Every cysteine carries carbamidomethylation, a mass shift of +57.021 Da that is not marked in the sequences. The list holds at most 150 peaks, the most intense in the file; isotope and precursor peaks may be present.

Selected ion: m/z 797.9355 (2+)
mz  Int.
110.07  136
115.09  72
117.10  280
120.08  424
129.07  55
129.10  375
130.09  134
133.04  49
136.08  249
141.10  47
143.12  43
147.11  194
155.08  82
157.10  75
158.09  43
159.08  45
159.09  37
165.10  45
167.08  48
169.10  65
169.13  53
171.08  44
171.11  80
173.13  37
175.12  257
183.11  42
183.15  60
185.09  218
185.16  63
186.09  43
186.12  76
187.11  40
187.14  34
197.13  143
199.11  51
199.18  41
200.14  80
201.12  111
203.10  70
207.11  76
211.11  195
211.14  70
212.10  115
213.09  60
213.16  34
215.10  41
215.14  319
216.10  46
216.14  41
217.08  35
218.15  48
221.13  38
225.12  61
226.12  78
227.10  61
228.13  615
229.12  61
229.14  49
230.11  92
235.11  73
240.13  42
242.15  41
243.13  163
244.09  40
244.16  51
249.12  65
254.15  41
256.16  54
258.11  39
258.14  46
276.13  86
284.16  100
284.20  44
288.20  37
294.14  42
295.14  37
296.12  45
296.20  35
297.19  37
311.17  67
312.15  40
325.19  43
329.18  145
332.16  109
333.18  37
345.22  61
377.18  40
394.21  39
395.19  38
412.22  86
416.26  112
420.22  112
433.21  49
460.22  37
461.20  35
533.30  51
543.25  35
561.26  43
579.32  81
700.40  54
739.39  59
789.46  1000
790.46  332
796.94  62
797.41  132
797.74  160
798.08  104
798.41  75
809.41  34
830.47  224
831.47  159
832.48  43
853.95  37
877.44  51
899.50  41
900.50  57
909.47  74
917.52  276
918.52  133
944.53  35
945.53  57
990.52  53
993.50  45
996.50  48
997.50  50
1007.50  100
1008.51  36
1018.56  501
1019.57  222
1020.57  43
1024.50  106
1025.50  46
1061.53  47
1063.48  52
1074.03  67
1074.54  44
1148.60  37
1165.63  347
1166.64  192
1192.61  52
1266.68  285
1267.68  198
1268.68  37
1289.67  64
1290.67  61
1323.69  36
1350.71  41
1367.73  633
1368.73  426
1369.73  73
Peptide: VQTTFTQPLYAGLR - more likely than not, 70% / VQTTFTQPLYAGIR - less likely, 30%
The I/L forms fit the peaks equally well.
Measured neutral mass: 1593.856 Da
Labelled peaks for the first candidate:
175.12 y1+
288.20 y2+
345.22 y3+
416.26 y4+
579.32 y5+
789.46 y7+
917.52 y8+
1018.56 y9+
1165.63 y10+
1266.68 y11+
1367.73 y12+
228.13 b2+
329.18 b3+
158.09 y1-NH3+
900.50 y8-NH3+
1148.60 y10-NH3+
739.39 y13-H2O++
211.11 b2-NH3+
311.17 b3-H2O+
312.15 b3-NH3+
412.22 b4-H2O+
200.14 a2+
129.07 internal AG
143.12 internal GL-CO
171.11 internal GL
183.15 internal PL-CO
185.09 internal TT-H2O
203.10 internal TT
207.11 internal YA-CO
211.14 internal PL
212.10 internal QT-H2O
221.13 internal TF-CO
226.12 internal QP
230.11 internal QT
235.11 internal YA
242.15 internal AGL
249.12 internal TF
377.18 internal FTQ
120.08 F immonium
136.08 Y immonium
229.14 b2+ M+1
790.46 y7+ M+1
918.52 y8+ M+1
1019.57 y9+ M+1
1020.57 y9+ M+2
1166.64 y10+ M+1
1267.68 y11+ M+1
1268.68 y11+ M+2
1368.73 y12+ M+1
1369.73 y12+ M+2
Apparently also in the isolation window: ELVDDSINNVTKDDPSLITSGR, charge 3, m/z 796.74; its peaks: b2+ 243.13, y4+ 420.22, y5+ 533.30, y8+ 830.47, y12+ 1289.67

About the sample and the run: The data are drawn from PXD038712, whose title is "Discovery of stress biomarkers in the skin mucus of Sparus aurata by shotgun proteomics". organism=Sparus aurata. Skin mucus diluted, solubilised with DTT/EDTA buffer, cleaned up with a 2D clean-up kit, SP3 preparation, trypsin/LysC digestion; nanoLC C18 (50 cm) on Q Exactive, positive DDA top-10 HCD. Experimental condition: material: skin mucus; treatment: hypoxia. Cleaved with trypsin. Measured on Q Exactive.